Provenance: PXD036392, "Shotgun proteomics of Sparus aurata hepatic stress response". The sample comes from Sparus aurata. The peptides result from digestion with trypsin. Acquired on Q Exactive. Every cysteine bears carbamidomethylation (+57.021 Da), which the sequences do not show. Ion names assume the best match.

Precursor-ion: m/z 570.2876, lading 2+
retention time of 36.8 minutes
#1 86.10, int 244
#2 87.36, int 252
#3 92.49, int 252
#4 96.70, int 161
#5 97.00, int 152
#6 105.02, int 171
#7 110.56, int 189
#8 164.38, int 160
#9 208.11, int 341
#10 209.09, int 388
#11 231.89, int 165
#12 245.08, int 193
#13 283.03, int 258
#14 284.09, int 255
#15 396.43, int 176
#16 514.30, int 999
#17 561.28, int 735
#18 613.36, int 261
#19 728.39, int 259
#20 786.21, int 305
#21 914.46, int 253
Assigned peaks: 86.10 imm L/I | 208.11 b2-H2O+ | 209.09 b2-NH3+ | 245.08 internal-ED | 514.30 y4+ | 561.28 parent-H2O++ | 613.36 y5+ | 728.39 y6+ | 914.46 y8+
Best candidate: QPGEDVPLER
ID confidence: 0.90
Mods: none
Chemical formula: C48H78N14O18
Monoisotopic mass: 1138.5619 Da
Explained intensity: 60%
Bonds covered: 4 of 9
Precursor neutral mass: 1138.561 Da